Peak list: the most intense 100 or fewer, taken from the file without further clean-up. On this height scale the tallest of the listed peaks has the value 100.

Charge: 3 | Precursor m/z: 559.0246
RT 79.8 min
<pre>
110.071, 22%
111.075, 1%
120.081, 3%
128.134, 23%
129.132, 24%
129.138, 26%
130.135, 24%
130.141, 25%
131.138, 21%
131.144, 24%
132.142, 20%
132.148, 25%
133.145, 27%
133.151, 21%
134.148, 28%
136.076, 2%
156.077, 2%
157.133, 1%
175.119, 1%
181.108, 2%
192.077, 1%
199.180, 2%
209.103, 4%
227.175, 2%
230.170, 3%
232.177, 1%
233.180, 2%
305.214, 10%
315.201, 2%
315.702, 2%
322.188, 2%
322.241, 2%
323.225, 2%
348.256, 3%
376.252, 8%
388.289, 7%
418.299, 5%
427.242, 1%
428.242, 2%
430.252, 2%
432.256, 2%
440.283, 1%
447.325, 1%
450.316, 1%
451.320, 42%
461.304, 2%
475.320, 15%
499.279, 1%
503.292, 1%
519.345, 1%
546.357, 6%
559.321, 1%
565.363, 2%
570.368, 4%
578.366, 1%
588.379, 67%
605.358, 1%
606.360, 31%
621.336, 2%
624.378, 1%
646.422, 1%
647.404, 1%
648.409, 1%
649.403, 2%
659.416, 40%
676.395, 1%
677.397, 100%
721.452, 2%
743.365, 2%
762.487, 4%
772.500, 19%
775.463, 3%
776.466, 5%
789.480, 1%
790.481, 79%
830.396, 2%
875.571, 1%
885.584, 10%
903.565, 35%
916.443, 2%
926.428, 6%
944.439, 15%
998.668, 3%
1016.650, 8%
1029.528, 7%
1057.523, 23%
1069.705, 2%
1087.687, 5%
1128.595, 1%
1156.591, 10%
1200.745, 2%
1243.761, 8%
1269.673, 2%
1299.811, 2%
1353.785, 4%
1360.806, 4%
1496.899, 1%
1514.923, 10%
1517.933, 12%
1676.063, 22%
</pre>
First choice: [TMTpro]-AVMAILLAHK[TMTpro]
P(correct): 0.99
Modified residues: a TMTpro tag on the N-terminus and a TMTpro tag on K10; Mass error: +0.5 ppm; Bonds covered: 9 of 9; Observed mass: 1674.052 Da; Residues whose order the peaks leave open: none
Explained peaks:
m/z 677.397: b4
m/z 790.481: b5
m/z 588.379: y2
m/z 451.320: y1
m/z 659.416: y3
m/z 903.565: b6
m/z 606.360: b3
m/z 134.148: reporter ion
m/z 133.145: reporter ion
m/z 129.138: reporter ion
m/z 132.148: reporter ion
m/z 130.141: reporter ion
m/z 131.144: reporter ion
m/z 129.132: reporter ion
m/z 130.135: reporter ion
m/z 128.134: reporter ion
m/z 110.071: H immonium
m/z 131.138: reporter ion
m/z 133.151: reporter ion
m/z 132.142: reporter ion
m/z 772.500: y4
m/z 475.320: b2
m/z 885.584: y5
m/z 305.214: intact tag
m/z 376.252: b1
m/z 1016.650: b7
m/z 1087.687: b8
m/z 762.487: a5
m/z 570.368: y2-H2O
m/z 209.103: AH internal
m/z 348.256: a1
m/z 998.668: y6
m/z 649.403: a4
m/z 1200.745: y8
m/z 1069.705: y7
m/z 227.175: IL internal
m/z 322.188: LAH internal
m/z 1299.811: y9
m/z 181.108: AH-CO internal
m/z 199.180: IL-CO internal
m/z 111.075: H immonium iso1
m/z 875.571: a6
m/z 447.325: a2
m/z 578.366: a3

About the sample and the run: Organism(s): Rattus norvegicus. Sample details: material: hippocampus; time: aged (70 weeks old at start); tmt mix: ethanol gavage and water gavage rats; fraction: 10. Cleavage enzyme: trypsin. The data come from Q Exactive HF.